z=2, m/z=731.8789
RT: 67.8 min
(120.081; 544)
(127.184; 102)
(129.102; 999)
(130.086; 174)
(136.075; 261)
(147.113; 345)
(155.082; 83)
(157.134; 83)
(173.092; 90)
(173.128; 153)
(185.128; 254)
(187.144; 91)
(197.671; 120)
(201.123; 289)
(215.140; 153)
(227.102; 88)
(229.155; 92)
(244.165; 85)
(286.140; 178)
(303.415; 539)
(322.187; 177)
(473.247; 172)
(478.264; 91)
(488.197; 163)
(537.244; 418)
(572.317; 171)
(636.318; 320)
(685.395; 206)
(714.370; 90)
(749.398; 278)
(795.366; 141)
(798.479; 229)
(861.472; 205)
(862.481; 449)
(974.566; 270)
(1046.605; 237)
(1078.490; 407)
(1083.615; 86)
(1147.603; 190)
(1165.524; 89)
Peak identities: 537.244 y5, 636.318 y6 +V, 749.398 y7 +L, 862.481 y8 +L, 1147.603 y11 +GDI, 488.197 b5, 714.370 b7 +IL, 473.247 y5-64, 572.317 y6-64, 685.395 y7-64, 798.479 y8-64, 1083.615 y11-64, 286.140 int(DIG)
Putative peptide: SDIGDILLVGGM[Oxidation]TR (confidence 90%)
PTMs: oxidation on M12 | Elemental formula: C61H107N17O22S | Calculated mass: 1461.7497 Da | Precursor mass error: -4.4 ppm | Bond coverage: 6 of 13 | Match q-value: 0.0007 | Precursor neutral mass: 1461.743 Da | Order taken from the database: S1-I3, G4-D5, G10-R14

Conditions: Proteolytic enzyme: trypsin. Spectra were acquired by HCD fragmentation.